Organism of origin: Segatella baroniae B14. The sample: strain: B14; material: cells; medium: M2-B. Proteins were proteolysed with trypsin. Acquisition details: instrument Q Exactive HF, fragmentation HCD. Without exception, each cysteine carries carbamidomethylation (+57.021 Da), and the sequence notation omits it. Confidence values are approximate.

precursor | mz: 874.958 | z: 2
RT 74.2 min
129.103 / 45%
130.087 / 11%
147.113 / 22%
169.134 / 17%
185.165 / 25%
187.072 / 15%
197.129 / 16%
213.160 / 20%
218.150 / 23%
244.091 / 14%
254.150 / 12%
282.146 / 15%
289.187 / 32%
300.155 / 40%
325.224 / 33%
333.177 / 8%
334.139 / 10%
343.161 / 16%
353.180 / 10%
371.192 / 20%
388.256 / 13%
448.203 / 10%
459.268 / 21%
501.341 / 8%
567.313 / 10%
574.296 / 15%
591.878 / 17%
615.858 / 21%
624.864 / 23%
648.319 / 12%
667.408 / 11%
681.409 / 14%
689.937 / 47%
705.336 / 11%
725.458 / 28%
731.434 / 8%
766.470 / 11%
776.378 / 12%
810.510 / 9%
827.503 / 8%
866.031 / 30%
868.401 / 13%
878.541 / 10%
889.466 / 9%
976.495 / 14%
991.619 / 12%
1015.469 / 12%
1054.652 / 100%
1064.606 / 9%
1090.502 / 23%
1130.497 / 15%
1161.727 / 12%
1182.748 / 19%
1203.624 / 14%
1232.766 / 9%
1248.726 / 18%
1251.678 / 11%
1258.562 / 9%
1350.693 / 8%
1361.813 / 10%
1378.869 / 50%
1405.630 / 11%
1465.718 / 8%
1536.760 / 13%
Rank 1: IVADFLNSIQTVDGEK, 0.99
Mods: none
Formula: C77H125N19O27
Explained intensity: 20%
Backbone bonds with an ion: 11 of 15
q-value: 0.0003
From protein: Mannan endo-1,4-beta-mannosidase (PBR_0356, D8DY07)
Position in protein: 155-170
Taxon: Segatella baroniae
Stretches of unproven order: I1-V2, L6-N7, T11-V12, G14-E15
Assigned peaks:
129.103 / 45% y(1)-H2O
130.087 / 11% y(1)-NH3
147.113 / 22% y(1)
169.134 / 17% ?
185.165 / 25% a(2)
187.072 / 15% ?
197.129 / 16% ?
213.160 / 20% b(2)
218.150 / 23% ?
244.091 / 14% ?
254.150 / 12% ?
282.146 / 15% ?
289.187 / 32% ?
300.155 / 40% ?
325.224 / 33% ?
333.177 / 8% y(3)
334.139 / 10% ?
343.161 / 16% ?
353.180 / 10% ?
371.192 / 20% ?
388.256 / 13% ?
448.203 / 10% y(4)
459.268 / 21% ?
501.341 / 8% ?
567.313 / 10% ?
574.296 / 15% ?
591.878 / 17% ?
615.858 / 21% ?
624.864 / 23% ?
648.319 / 12% y(6)
667.408 / 11% ?
681.409 / 14% ?
689.937 / 47% ?
705.336 / 11% ?
725.458 / 28% ?
731.434 / 8% ?
766.470 / 11% ?
776.378 / 12% y(7)
810.510 / 9% ?
827.503 / 8% ?
866.031 / 30% ?
868.401 / 13% ?
878.541 / 10% ?
889.466 / 9% y(8)
976.495 / 14% y(9)
991.619 / 12% ?
1015.469 / 12% ?
1054.652 / 100% ?
1064.606 / 9% ?
1090.502 / 23% ?
1130.497 / 15% ?
1161.727 / 12% ?
1182.748 / 19% ?
1203.624 / 14% y(11)
1232.766 / 9% ?
1248.726 / 18% ?
1251.678 / 11% ?
1258.562 / 9% ?
1350.693 / 8% y(12)
1361.813 / 10% ?
1378.869 / 50% ?
1405.630 / 11% ?
1465.718 / 8% y(13)
1536.760 / 13% y(14)
Further peaks fit a co-eluting peptide: EGIAPVKPILTELVAAK (2+), giving 187.07 = b(2), 218.15 = y(2), 289.19 = y(3), 300.16 = b(3), 371.19 = b(4), 388.26 = y(4), 501.34 = y(5), 567.31 = b(6), 731.43 = y(7), 1054.65 = y(10), 1182.75 = y(11), 1248.73 = b(12), 1361.81 = b(13), 1378.87 = y(13)